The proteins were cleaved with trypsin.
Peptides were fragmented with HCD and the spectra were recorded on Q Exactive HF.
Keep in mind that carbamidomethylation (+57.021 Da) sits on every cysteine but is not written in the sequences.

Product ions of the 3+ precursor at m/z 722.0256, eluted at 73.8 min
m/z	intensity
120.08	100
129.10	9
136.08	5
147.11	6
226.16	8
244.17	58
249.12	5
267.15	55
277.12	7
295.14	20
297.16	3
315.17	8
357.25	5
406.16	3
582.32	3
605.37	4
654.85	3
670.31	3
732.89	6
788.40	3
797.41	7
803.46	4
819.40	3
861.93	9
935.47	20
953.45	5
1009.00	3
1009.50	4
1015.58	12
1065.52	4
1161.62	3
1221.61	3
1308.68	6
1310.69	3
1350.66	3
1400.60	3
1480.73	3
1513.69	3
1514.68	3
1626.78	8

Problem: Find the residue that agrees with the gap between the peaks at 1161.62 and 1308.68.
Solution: Gap of 147.06 observed, consistent with residue mass 147.07 for phenylalanine (F).

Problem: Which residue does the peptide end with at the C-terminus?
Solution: It is lysine (K).

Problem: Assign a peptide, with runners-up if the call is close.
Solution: FFFEEGVFDDKGEFIIPK (confidence 0.99)

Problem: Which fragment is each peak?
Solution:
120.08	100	immonium F
129.10	9	y1-H2O
136.08	5	?
147.11	6	y1
226.16	8	y2-H2O
244.17	58	y2
249.12	5	int. FE-CO
267.15	55	a2
277.12	7	int. FE
295.14	20	b2
297.16	3	int. KGE-H2O
315.17	8	int. KGE
357.25	5	y3
406.16	3	int. FEE
582.32	3	?
605.37	4	?
654.85	3	y11++
670.31	3	?
732.89	6	y13++
788.40	3	y14-H2O++
797.41	7	y14++
803.46	4	y7
819.40	3	?
861.93	9	y15++
935.47	20	y16++
953.45	5	?
1009.00	3	y17++
1009.50	4	y17++ isotope
1015.58	12	?
1065.52	4	?
1161.62	3	y10
1221.61	3	?
1308.68	6	y11
1310.69	3	?
1350.66	3	?
1400.60	3	?
1480.73	3	?
1513.69	3	?
1514.68	3	?
1626.78	8	?

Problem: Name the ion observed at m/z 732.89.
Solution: m/z 732.89 is assigned as y13++, that is, the last 13 residues (GVFDDKGEFIIPK), charge 2+.

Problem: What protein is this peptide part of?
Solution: Phytanoyl-CoA dioxygenase domain-containing protein 1 (SMAX5B_013947, A0A2U9CHJ6), residues 79 to 96 (not unique: other genes encoding it, 1).

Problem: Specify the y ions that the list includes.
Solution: y1, y2, y3, y7, y10, y11, y13, y14, y15, y16 and y17.